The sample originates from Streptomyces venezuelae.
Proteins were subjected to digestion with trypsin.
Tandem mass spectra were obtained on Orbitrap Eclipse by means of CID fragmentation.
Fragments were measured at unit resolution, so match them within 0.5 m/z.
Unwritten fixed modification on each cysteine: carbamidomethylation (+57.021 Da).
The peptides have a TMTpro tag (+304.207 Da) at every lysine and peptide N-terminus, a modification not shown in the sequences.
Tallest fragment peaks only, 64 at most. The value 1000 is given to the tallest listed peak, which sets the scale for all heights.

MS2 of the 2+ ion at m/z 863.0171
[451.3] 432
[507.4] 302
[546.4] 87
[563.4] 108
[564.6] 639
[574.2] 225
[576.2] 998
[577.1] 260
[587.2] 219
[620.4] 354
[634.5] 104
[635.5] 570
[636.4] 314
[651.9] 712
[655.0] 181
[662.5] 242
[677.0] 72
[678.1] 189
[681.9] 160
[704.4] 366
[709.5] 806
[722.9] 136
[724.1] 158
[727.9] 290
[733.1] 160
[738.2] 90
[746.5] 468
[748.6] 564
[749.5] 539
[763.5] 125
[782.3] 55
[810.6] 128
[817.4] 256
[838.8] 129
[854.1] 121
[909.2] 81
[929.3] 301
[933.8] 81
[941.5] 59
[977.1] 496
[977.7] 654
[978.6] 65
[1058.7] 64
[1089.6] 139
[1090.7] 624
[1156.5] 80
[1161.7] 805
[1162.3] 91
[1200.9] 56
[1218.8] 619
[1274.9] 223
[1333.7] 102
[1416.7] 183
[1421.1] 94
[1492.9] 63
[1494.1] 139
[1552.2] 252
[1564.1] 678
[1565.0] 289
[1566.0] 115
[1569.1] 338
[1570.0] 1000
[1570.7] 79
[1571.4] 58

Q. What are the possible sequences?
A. SDELLDIALK
Certainty: secure, 99%
Other candidates: -

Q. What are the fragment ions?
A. {"y1": 451.3, "y2": 564.6, "y3": 635.5, "y4": 748.6, "y8": 1218.8, "b2": 507.4, "b6": 977.7, "b7": 1090.7, "b8": 1161.7, "b9": 1274.9, "y2-H2O": 546.4, "y8-H2O": 1200.9, "precursor-H2O++": 854.1, "b6 isotope": 978.6}